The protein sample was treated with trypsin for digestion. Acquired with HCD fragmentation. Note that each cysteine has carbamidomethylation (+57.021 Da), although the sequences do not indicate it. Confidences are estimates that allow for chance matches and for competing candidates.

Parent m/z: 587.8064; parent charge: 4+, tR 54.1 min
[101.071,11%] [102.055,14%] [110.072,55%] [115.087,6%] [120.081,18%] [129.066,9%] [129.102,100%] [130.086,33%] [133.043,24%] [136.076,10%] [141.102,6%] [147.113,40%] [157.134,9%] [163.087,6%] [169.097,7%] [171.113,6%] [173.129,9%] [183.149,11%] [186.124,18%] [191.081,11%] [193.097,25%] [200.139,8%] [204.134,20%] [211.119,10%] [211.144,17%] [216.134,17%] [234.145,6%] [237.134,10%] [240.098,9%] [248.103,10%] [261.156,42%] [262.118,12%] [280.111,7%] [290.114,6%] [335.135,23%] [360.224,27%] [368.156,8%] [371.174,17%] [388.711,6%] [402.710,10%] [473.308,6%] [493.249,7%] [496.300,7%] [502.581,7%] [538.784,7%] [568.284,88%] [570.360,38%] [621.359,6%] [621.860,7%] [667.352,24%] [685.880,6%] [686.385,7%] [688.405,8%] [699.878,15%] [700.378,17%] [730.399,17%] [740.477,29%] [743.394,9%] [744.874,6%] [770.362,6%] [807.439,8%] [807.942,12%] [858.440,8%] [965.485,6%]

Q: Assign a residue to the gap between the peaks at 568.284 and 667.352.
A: Gap: 99.068 | Match: valine (V) | Residue mass: 99.068

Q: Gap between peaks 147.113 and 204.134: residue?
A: The gap comes to 57.021. The residue that fits is glycine (G), residue mass 57.021.

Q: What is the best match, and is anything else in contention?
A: ARAPGDVHSGKPTCALCPLVGGK
Confidence: very high, 99%

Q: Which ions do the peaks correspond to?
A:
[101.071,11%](n/a) [102.055,14%](n/a) [110.072,55%](imm(H)) [115.087,6%](n/a) [120.081,18%](n/a) [129.066,9%](n/a) [129.102,100%](y1-18) [130.086,33%](y1-17) [133.043,24%](imm(C(cam))) [136.076,10%](n/a) [141.102,6%](internal AP-28) [147.113,40%](y1) [157.134,9%](n/a) [163.087,6%](n/a) [169.097,7%](internal AP) [171.113,6%](n/a) [173.129,9%](n/a) [183.149,11%](internal PL-28) [186.124,18%](y2-18) [191.081,11%](n/a) [193.097,25%](n/a) [200.139,8%](n/a) [204.134,20%](y2) [211.119,10%](b2-17) [211.144,17%](internal PL) [216.134,17%](n/a) [234.145,6%](n/a) [237.134,10%](internal VH) [240.098,9%](n/a) [248.103,10%](n/a) [261.156,42%](y3) [262.118,12%](n/a) [280.111,7%](n/a) [290.114,6%](n/a) [335.135,23%](n/a) [360.224,27%](y4) [368.156,8%](n/a) [371.174,17%](internal LCP) [388.711,6%](n/a) [402.710,10%](b8^2) [473.308,6%](y5) [493.249,7%](n/a) [496.300,7%](n/a) [502.581,7%](b15^3) [538.784,7%](b11^2) [568.284,88%](b6) [570.360,38%](y6) [621.359,6%](n/a) [621.860,7%](n/a) [667.352,24%](b7) [685.880,6%](n/a) [686.385,7%](n/a) [688.405,8%](n/a) [699.878,15%](n/a) [700.378,17%](n/a) [730.399,17%](n/a) [740.477,29%](n/a) [743.394,9%](n/a) [744.874,6%](n/a) [770.362,6%](n/a) [807.439,8%](n/a) [807.942,12%](n/a) [858.440,8%](n/a) [965.485,6%](n/a)